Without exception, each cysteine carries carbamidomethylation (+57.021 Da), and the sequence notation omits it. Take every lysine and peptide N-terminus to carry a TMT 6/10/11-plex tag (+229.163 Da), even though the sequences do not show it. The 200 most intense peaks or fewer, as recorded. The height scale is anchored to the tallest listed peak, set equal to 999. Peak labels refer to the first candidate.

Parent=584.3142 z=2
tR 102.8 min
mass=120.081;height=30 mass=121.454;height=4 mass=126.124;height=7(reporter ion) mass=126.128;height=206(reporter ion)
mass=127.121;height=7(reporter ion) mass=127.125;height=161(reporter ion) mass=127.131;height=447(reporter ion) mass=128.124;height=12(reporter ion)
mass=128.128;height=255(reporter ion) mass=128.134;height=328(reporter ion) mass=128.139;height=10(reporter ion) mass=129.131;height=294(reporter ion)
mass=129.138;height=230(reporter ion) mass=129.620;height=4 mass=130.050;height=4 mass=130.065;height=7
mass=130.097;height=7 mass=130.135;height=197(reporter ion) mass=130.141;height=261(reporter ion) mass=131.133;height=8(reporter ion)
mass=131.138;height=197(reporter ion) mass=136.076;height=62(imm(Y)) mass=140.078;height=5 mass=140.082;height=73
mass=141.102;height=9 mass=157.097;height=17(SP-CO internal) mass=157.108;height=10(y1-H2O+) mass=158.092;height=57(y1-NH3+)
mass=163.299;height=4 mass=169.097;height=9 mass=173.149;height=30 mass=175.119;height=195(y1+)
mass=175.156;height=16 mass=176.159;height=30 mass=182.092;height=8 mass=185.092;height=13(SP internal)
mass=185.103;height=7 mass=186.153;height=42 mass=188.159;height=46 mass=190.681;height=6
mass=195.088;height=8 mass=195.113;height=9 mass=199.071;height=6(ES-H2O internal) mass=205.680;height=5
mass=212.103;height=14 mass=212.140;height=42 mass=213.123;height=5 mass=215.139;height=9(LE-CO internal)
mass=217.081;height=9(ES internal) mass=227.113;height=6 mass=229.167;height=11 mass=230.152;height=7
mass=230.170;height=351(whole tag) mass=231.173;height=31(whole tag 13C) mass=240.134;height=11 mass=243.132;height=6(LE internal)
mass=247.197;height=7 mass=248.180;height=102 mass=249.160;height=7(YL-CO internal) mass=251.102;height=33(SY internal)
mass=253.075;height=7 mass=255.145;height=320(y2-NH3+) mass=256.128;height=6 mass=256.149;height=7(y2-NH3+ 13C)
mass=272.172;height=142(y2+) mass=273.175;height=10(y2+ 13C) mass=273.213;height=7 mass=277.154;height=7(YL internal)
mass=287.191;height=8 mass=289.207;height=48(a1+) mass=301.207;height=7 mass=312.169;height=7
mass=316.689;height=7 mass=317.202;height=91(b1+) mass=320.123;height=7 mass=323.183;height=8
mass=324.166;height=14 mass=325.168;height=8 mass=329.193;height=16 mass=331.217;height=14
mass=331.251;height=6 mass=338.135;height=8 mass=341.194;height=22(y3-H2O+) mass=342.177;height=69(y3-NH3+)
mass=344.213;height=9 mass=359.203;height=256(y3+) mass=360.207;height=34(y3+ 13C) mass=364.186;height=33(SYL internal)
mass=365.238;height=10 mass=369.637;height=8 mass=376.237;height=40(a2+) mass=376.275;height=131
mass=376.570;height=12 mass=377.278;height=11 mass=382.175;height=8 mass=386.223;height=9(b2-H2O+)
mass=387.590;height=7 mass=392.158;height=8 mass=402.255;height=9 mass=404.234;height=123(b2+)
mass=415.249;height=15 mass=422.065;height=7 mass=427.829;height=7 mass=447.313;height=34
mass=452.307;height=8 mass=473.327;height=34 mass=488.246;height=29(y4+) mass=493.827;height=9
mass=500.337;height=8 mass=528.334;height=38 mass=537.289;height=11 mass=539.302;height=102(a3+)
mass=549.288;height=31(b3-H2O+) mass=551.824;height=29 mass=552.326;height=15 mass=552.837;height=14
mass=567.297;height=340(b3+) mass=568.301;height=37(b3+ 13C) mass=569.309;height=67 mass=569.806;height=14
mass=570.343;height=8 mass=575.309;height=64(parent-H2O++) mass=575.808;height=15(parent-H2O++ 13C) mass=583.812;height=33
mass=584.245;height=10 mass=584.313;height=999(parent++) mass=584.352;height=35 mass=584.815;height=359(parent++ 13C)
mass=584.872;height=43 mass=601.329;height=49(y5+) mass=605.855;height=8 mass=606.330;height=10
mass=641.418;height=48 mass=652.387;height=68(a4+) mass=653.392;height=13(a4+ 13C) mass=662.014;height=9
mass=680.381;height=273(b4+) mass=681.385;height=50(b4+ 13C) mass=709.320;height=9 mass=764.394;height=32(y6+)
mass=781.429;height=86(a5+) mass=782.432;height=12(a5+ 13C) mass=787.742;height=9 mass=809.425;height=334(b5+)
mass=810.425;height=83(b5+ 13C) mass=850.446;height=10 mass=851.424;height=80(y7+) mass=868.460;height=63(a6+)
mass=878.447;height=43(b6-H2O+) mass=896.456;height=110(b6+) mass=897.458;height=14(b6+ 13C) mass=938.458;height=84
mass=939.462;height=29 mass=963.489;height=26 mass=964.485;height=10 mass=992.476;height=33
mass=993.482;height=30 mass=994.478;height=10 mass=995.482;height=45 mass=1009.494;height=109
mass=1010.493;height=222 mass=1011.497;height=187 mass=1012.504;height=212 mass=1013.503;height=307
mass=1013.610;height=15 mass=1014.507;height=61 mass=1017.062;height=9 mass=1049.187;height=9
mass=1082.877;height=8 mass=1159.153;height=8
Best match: SSYLESPR
Match probability: 99%
Theoretical neutral mass: 1166.6134 Da | Share of listed intensity explained: 73% | Bond coverage: 7 of 7 | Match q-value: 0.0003 | Protein: YLP motif-containing protein 1 (YLPM1, P49750) | Location: 751-758 | Protein's organism: Homo sapiens | Observed mass: 1166.614 Da | Residues the ladder does not order: none

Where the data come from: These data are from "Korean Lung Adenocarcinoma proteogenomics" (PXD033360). The sample is from Homo sapiens. Recorded for this sample: material: lung tissue; clinical group: never-smoker lung adenocarcinoma without EGFR or ALK alteration; extract: tryptic peptides, high-pH reversed-phase fraction, global proteome; fraction: 8. Proteolysis: trypsin. Mass spectrometer: Q Exactive. Fragmentation method: HCD.